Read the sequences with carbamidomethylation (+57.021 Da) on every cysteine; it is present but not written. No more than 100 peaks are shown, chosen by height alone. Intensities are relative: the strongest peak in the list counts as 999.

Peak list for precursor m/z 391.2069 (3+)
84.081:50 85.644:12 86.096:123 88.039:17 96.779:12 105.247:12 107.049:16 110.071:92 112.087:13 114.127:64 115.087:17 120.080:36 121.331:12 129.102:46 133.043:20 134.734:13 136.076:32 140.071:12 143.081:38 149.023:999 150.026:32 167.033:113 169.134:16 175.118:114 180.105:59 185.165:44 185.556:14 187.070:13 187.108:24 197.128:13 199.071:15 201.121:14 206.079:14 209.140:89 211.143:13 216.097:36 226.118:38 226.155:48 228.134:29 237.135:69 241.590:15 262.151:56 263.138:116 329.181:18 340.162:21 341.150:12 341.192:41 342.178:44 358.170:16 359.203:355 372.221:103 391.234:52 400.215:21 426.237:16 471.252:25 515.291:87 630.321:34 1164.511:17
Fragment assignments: {"86.096": "imm L/I", "88.039": "imm D", "112.087": "imm R-NH3", "115.087": "a(2)", "143.081": "b(2)", "175.118": "y(1)", "180.105": "y(3)^2", "226.118": "b(3)-H2O", "262.151": "y(2)", "329.181": "internal TNL", "340.162": "b(4)-H2O", "341.150": "b(4)-NH3", "341.192": "y(3)-H2O", "342.178": "y(3)-NH3", "358.170": "b(4)", "359.203": "y(3)", "400.215": "internal ATNL", "471.252": "b(5)", "515.291": "y(5)", "630.321": "y(6)"}
Candidate: AATNLADGVPSR, probability 0.99
PTMs: none
Chemical formula: C48H82N16O18
Theoretical neutral mass: 1170.5993 Da
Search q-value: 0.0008
Neutral mass: 1170.599 Da

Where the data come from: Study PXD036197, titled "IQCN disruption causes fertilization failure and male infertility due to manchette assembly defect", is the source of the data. The biological source of the sample is Mus musculus. Recorded for this sample: strain: C57BL/6J; material: testis; time: 8 weeks of age; extract: calmodulin immunoprecipitation eluate. Digested with trypsin. The instrument used was Q Exactive HF. The peak lists were processed by MaxQuant, which moves fragments of known charge to their 1+ m/z.